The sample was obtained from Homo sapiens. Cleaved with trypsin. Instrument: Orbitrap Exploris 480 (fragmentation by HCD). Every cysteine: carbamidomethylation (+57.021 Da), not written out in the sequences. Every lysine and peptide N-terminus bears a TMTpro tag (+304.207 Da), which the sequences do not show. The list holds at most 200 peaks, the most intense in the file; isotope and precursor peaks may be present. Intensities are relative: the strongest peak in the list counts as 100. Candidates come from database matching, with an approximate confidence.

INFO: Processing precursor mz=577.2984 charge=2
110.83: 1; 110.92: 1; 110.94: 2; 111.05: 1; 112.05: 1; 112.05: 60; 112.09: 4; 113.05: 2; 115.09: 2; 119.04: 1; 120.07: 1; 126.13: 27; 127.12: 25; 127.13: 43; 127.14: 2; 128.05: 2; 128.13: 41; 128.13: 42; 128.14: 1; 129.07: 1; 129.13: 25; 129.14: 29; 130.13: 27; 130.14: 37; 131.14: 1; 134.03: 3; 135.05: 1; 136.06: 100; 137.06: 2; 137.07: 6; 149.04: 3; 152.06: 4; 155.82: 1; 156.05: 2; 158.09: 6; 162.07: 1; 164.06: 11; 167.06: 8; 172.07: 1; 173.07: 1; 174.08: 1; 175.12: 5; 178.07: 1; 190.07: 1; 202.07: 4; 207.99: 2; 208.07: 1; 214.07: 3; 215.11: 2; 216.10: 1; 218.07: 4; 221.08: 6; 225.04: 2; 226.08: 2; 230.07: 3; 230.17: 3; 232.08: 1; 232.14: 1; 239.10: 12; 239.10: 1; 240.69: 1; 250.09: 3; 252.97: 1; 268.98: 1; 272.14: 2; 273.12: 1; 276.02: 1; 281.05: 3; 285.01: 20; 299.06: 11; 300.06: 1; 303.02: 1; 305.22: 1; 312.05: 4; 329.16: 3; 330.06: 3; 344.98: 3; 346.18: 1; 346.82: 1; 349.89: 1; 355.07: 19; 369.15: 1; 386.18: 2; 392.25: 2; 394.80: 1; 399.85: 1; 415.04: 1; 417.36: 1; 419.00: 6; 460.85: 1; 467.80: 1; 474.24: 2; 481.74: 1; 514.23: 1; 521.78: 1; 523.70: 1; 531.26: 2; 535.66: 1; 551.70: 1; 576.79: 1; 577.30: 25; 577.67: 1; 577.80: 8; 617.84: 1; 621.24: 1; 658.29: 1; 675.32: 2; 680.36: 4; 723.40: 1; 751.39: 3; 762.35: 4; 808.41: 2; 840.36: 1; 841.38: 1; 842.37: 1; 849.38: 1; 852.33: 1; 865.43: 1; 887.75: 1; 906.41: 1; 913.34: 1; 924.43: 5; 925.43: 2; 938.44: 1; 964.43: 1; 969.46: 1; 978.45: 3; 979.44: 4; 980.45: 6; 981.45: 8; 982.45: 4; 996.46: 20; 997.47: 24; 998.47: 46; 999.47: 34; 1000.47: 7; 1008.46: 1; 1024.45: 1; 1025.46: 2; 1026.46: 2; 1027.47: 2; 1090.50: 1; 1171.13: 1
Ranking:
#1 SSGSGAGGGGR	0.90
Modified residues: only the fixed ones; Molecular formula: C38[13C]7H77N15[15N]2O18; Calculated mass: 1152.5808 Da; Mass error: +1.3 ppm; Bond coverage: 9 of 10; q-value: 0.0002; From protein: Putative RNA-binding protein 15B (RBM15B, Q8NDT2); Protein's organism: Homo sapiens
Explained peaks: 112.09 = imm. R-NH3, 126.13 = reporter ion, 127.12 = reporter ion, 127.13 = reporter ion, 127.14 = reporter ion, 128.13 = reporter ion, 128.13 = reporter ion, 128.14 = reporter ion, 129.13 = reporter ion, 129.14 = reporter ion, 130.13 = reporter ion, 130.14 = reporter ion, 131.14 = reporter ion, 158.09 = y1-NH3, 175.12 = y1, 215.11 = y2-NH3, 232.14 = y2, 272.14 = y3-NH3, 305.22 = tag ion, 329.16 = y4-NH3, 346.18 = y4, 386.18 = y5-NH3, 392.25 = b1, 474.24 = y6, 514.23 = y7-NH3, 531.26 = y7, 577.30 = precursor(2+), 577.80 = precursor(2+) isotope, 658.29 = y9-NH3, 675.32 = y9, 680.36 = b5, 723.40 = a6, 751.39 = b6, 762.35 = y10, 808.41 = b7, 865.43 = b8